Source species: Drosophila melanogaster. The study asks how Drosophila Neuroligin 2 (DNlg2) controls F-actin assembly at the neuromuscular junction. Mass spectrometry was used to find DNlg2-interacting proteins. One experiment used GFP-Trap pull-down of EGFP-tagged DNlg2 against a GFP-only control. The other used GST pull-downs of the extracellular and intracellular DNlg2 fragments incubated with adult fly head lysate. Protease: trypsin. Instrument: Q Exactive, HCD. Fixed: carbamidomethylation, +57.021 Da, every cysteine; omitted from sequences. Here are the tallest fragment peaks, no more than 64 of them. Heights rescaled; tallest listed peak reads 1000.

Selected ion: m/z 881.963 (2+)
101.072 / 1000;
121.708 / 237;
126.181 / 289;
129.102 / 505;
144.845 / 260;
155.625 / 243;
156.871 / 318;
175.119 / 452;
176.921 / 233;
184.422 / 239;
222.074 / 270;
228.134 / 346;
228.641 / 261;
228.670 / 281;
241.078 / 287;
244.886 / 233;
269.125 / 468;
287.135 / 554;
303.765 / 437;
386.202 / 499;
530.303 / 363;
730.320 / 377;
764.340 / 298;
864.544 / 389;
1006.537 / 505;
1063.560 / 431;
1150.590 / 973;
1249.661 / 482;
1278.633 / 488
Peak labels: y1 +R 175.119, y4 +NLQ 530.303, y8 1006.537, y9 +G 1063.560, y10 +S 1150.590, y11 +V 1249.661, b3 +ASQ 287.135, b4 +V 386.202, b3-H2O 269.125, internal-QV 228.134, imm Q 101.072
Best hit: ASQVQVSGPHIENLQR (99%)
Modifications: none
Monoisotopic mass: 1761.9122 Da
Explained intensity: 52%
Backbone bonds with an ion: 8 of 15
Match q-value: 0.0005
Protein: Pyrroline-5-carboxylate reductase (P5cr, Q6NP47)
Protein's organism: Drosophila melanogaster
Measured neutral mass: 1761.911 Da